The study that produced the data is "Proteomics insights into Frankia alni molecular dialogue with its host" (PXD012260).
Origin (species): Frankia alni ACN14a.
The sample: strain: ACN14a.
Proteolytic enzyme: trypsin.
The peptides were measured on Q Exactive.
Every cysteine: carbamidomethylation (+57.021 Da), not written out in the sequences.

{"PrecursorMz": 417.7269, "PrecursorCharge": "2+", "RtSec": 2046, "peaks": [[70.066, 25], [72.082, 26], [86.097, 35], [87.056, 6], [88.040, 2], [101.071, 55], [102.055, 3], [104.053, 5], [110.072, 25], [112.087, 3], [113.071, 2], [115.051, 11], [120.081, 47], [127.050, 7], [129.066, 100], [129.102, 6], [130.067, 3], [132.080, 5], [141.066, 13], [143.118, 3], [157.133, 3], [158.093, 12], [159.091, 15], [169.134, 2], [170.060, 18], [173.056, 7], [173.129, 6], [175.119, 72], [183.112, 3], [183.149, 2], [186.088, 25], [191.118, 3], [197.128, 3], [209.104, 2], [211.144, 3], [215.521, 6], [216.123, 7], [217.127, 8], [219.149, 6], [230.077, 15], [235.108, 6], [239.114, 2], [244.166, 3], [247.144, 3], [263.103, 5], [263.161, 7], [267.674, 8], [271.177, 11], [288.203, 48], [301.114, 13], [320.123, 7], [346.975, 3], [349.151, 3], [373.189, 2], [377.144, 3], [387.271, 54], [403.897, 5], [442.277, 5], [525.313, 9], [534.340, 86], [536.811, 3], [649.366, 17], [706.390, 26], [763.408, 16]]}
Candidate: AGGDFVLR
Certainty: confident, 99%
Formula: C37H59N11O11; Calculated mass: 833.4396 Da; Precursor error: -0.4 ppm; Matched intensity: 77%; Bond coverage: 7 of 7; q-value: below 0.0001; Organism: Frankia alni; Neutral mass: 833.439 Da; Order taken from the database: none
Peak labels: 72.082 (Imm-V); 86.097 (Imm-L/I); 87.056 (int GG-28); 88.040 (Imm-D); 101.071 (a(2)); 112.087 (Imm-R-17); 115.051 (int GG); 120.081 (Imm-F); 129.066 (b(2)); 130.067 (b(2)+i); 158.093 (a(3)); 173.056 (int GD); 175.119 (y(1)); 186.088 (b(3)); 219.149 (int FV-28); 230.077 (int GGD); 235.108 (int DF-28); 247.144 (int FV); 263.103 (int DF); 267.674 (y(4)^2); 271.177 (y(2)-17); 288.203 (y(2)); 301.114 (b(4)); 320.123 (int GDF); 377.144 (int GGDF); 387.271 (y(3)); 534.340 (y(4)); 649.366 (y(5)); 706.390 (y(6)); 763.408 (y(7))